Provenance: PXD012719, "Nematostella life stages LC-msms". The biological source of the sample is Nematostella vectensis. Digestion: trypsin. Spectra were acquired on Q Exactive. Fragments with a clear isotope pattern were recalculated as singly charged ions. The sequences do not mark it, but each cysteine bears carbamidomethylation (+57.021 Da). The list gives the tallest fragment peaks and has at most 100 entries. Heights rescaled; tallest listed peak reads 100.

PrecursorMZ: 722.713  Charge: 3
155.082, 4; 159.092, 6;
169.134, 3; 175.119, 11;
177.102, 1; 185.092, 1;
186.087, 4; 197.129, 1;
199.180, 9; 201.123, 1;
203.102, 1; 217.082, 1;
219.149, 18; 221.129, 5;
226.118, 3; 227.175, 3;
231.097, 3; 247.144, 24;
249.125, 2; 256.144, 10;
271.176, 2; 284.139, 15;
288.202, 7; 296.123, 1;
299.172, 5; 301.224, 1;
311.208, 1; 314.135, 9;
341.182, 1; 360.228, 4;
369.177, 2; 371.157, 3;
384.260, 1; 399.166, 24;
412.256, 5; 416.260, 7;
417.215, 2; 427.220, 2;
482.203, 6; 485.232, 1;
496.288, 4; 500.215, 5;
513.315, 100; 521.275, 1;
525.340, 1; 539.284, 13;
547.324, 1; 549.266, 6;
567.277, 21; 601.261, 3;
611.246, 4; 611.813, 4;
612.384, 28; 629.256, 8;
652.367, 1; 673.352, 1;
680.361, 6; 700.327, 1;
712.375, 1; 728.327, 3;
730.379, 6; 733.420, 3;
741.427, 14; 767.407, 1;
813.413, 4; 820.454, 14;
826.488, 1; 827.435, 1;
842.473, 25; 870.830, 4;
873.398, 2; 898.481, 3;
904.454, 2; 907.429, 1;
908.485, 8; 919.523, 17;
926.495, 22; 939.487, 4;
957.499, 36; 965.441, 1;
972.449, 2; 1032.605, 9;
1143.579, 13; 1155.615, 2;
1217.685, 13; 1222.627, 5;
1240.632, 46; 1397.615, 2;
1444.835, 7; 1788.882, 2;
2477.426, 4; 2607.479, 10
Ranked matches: {"FVLPTDGPVPWDTEVPGAIR": "99%"}
Mods: none; Formula: C101H152N24O29; Matched intensity: 73%; Protein match: Protein OSCP1 (NEMVEDRAFT_v1g129196, A7SRX4); Location: 188-207; Protein's organism: Nematostella vectensis; Residues whose order the peaks leave open: F1-V2, P4-D6, G17-A18
Explained peaks: int. GP 155.082; imm. W 159.092; int. PV-CO 169.134; y1 175.119; int. PV 197.129; int. TE-CO 203.102; int. TD 217.082; a2 219.149; int. PGA 226.118; int. TE 231.097; b2 247.144; int. PW-CO 256.144; y2-NH3 271.176; int. PW 284.139; y2 288.202; int. PTD-H2O 296.123; int. PTD 314.135; b3 360.228; int. DGPV 369.177; int. PTDG 371.157; int. PWD 399.166; y4 416.260; int. LPTD 427.220; y5-NH3 496.288; int. PWDT 500.215; y5 513.315; int. PTDGPV 567.277; y11-H2O 2+ 611.813; y6 612.384; int. PWDTE 629.256; b6 673.352; b7-H2O 712.375; int. PWDTEV 728.327; b7 730.379; y7 741.427; b8 827.435; y8 842.473; b9-H2O 908.485; b9 926.495; y9-H2O 939.487; y9 957.499; y10 1143.579; y11-H2O 1222.627; y11 1240.632; y17-H2O 1788.882